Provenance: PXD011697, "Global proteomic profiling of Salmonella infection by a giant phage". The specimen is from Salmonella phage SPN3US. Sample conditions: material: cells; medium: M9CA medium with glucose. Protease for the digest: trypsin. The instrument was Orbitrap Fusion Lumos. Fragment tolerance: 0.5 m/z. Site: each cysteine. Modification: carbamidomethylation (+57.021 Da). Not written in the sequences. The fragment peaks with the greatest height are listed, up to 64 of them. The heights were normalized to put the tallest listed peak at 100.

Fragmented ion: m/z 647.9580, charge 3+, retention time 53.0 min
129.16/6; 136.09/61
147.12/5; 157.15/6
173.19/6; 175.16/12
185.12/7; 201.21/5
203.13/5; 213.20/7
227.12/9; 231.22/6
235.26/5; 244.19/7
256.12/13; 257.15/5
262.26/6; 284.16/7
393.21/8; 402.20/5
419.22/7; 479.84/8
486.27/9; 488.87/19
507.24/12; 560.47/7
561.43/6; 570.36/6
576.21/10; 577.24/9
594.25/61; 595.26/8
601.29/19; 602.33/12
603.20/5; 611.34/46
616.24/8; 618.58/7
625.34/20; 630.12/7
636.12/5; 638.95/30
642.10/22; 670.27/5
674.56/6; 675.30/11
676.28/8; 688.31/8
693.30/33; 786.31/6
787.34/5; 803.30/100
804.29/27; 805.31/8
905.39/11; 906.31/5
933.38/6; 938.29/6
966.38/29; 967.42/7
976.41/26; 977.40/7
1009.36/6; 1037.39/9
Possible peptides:
* SRIEDSDYAT(-h2o)EVSNMSR	0.60
* SRIEDSDYATE(-h2o)VSNMSR	0.30
Fragment assignments (first sequence): 803.30 b7, 136.09 immonium Y, 594.25 y5, 693.30 y6, 966.38 b8, 804.29 b7 13C, 976.41 y9, 642.10 precursor-H2O^3+, 625.34 b11^2+, 601.29 b5, 488.87 y9^2+, 175.16 y1, 507.24 y4, 675.30 y6-H2O or b12^2+, 905.39 y8, 576.21 y5-H2O, 1037.39 b9, 227.12 b2-NH3, 486.27 b4, 393.21 y3, 616.24 b11-H2O^2+, 479.84 y9-H2O^2+, 688.31 b6, 595.26 y5 13C, 967.42 b8 13C, 977.40 y9 13C, 570.36 y10^2+, 157.15 y1-H2O, 262.26 y2, 786.31 b7-NH3, 906.31 y8 13C, 402.20 b7^2+, 670.27 b6-H2O